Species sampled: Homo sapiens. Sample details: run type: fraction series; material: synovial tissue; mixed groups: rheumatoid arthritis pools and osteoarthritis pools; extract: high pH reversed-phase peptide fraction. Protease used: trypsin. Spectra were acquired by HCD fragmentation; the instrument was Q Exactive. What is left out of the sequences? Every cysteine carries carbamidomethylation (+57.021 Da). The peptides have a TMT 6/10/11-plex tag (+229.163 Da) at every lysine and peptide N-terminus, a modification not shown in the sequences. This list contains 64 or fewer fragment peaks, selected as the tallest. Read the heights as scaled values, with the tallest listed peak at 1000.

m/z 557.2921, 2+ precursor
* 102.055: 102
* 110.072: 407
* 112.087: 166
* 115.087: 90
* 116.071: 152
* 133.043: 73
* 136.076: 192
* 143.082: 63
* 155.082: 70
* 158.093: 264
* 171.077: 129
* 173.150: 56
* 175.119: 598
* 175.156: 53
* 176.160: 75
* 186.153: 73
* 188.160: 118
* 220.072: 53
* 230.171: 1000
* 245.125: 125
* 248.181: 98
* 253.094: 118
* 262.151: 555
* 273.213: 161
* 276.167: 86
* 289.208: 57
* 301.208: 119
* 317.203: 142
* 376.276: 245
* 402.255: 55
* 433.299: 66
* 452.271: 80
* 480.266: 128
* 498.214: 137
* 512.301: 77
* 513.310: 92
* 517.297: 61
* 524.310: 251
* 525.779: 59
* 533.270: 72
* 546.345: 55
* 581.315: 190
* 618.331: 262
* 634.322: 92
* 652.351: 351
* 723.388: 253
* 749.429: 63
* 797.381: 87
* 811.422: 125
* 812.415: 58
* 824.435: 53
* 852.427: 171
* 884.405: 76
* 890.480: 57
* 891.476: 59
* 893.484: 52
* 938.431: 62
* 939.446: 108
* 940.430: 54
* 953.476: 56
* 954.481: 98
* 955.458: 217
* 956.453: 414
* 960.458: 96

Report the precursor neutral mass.
Taking the proton mass 1.00728 off the m/z and then multiplying by 2 gives 1112.570 Da.

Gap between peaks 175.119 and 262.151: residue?
Here the gap is 87.032, a match for serine (S) with its residue mass of 87.032.

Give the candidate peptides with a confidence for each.
SYTAAESR, 0.99

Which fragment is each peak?
y1 175.119
y2 262.151
y5 533.270
y6 634.322
y7 797.381
b1 317.203
b2 480.266
b3 581.315
b4 652.351
b5 723.388
b6 852.427
y1-NH3 158.093
y2-NH3 245.125
a1 289.208
a2 452.271
a6 824.435
immonium E 102.055
immonium R-NH3 112.087
immonium Y 136.076
whole tag 230.171